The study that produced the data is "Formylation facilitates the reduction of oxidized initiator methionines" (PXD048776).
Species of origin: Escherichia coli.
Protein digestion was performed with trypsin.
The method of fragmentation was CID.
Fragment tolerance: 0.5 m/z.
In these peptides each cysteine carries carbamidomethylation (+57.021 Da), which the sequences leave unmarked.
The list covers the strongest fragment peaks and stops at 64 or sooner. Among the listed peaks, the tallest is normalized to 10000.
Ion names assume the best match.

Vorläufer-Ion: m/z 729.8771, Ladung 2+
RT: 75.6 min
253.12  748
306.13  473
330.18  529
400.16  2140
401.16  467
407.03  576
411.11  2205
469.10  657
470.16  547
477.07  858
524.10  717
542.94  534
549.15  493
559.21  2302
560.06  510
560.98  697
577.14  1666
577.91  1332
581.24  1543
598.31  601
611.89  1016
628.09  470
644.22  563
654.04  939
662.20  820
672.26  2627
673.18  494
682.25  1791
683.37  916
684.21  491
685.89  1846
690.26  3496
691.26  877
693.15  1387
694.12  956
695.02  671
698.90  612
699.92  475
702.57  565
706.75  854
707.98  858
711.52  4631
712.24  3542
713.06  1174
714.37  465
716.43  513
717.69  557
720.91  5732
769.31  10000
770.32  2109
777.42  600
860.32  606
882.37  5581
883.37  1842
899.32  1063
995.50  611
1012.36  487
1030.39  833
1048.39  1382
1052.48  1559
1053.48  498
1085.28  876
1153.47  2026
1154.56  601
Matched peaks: 306.13 = b2; 407.03 = b3; 411.11 = y3; 524.10 = y4; 549.15 = a5; 559.21 = b5-H2O; 560.06 = b5-H2O isotope; 577.14 = b5; 581.24 = y5; 662.20 = a6; 672.26 = b6-H2O; 673.18 = b6-H2O isotope; 682.25 = y6; 683.37 = y6 isotope; 690.26 = b6; 691.26 = b6 isotope; 720.91 = precursor-H2O^2+; 769.31 = y7; 770.32 = y7 isotope; 777.42 = b7; 860.32 = b8-H2O; 882.37 = y8; 883.37 = y8 isotope; 995.50 = y9; 1030.39 = b10-H2O; 1048.39 = b10; 1052.48 = y10; 1053.48 = y10 isotope; 1153.47 = y11; 1154.56 = y11 isotope
Peptide call: SW[Dioxidation]TGLISTGITYK
ID confidence: 0.90
Modified residues: dioxidation on W2 | Formula: C66H103N15O22 | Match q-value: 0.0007 | Species: Escherichia coli